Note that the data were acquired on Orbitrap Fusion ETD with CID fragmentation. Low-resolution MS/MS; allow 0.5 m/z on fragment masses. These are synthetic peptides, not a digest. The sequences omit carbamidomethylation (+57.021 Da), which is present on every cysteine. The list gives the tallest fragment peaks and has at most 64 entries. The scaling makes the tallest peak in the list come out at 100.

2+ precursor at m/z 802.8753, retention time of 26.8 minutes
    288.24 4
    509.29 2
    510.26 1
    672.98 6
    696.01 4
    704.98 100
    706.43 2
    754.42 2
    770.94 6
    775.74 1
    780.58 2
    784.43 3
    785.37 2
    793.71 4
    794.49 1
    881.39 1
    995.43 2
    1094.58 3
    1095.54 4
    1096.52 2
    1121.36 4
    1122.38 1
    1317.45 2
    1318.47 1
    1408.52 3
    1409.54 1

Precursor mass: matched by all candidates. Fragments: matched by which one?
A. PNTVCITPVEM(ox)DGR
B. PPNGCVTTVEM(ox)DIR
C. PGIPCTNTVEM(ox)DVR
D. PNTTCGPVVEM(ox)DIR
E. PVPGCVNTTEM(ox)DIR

Candidate E. Per candidate, the matched b and y ions number 1 for A, 3 for B, 1 for C, 3 for D and 9 for E.

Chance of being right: 0.99
What each peak is: y2 288.24, y12-18^2 696.01, y12^2 704.98, y6 780.58, y8 995.43, y9 1094.58, b12 1317.45, b12 iso1 1318.47, y12 1408.52, y12 iso1 1409.54